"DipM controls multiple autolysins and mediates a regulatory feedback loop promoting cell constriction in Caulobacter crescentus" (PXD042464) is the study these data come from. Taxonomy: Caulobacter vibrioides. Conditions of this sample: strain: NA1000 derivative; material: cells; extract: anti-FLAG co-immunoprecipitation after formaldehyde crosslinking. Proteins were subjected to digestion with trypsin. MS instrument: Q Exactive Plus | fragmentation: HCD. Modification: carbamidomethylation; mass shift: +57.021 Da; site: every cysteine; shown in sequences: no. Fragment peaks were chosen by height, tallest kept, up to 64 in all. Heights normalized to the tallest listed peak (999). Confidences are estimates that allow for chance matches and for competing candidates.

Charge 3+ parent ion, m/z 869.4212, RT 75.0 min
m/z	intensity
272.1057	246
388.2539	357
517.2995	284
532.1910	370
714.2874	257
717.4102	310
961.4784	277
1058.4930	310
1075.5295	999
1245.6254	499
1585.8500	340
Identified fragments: b3-H2O = 272.1057 | y4 = 388.2539 | y5 = 517.2995 | internal-PGMMD = 532.1910 | y7 = 717.4102 | y9 = 961.4784 | y10-NH3 = 1058.4930 | y10 = 1075.5295 | y12 = 1245.6254 | y15 = 1585.8500
Leading candidate: ASMPGMMDTVLNLGLNDETVEGLAK
Estimated confidence: 0.90
Cleavages seen: 7 of 24 | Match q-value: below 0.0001 | Stretches of unproven order: A1-V10, L11-L13, G14-L15, D17-E18, T19-V20, G22-K25